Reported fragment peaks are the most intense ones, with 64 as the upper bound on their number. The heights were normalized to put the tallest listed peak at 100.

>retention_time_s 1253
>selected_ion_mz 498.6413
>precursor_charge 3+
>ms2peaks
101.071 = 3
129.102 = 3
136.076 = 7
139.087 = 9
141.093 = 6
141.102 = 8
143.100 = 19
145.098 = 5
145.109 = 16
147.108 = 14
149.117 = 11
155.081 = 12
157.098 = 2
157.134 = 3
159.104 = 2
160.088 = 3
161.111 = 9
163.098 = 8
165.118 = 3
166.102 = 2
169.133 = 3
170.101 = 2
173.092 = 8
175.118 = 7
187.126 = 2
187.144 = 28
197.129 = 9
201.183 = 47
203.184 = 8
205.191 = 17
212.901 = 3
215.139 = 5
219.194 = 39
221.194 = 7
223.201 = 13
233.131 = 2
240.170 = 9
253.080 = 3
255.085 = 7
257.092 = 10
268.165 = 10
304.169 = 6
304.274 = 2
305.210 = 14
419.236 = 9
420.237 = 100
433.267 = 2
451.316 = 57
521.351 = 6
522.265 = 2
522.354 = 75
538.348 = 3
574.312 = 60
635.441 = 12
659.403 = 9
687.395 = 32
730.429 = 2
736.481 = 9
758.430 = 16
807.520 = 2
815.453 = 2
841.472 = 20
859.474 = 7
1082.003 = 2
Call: [iTRAQ8plex]-DPGLATIAK[iTRAQ8plex] [0.99]
PTMs: an iTRAQ 8-plex tag on the N-terminus and an iTRAQ 8-plex tag on K9
Formula: C53[13C]14H116N16[15N]2O19
Intensity explained: 59%
Backbone bonds with an ion: 7 of 8
Assigned peaks: 420.24 [b1] | 522.35 [y2] | 574.31 [b3] | 451.32 [y1] | 687.40 [b4] | 187.14 [int TI-CO] | 841.47 [b6-H2O] | 758.43 [b5] | 305.21 [cleaved tag] | 155.08 [int PG] | 635.44 [y3] | 268.17 [int PGL] | 659.40 [a4] | 736.48 [y4] | 197.13 [int TI-H2O] | 173.09 [int AT] | 859.47 [b6] | 215.14 [int TI] | 145.10 [int AT-CO] | 807.52 [y5]

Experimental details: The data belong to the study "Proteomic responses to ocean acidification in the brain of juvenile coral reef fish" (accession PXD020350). The biological source of the sample is Acanthochromis polyacanthus. Recorded for this sample: material: whole brain; time: juvenile, 5 weeks old; extract: protein, tryptic peptides, SCX fractionated; mixed channels: control and elevated CO2 (short-term, long-term, inter-generational) for sensitive and tolerant parental phenotypes. Cleaved with trypsin. The instrument in this experiment was Q Exactive HF.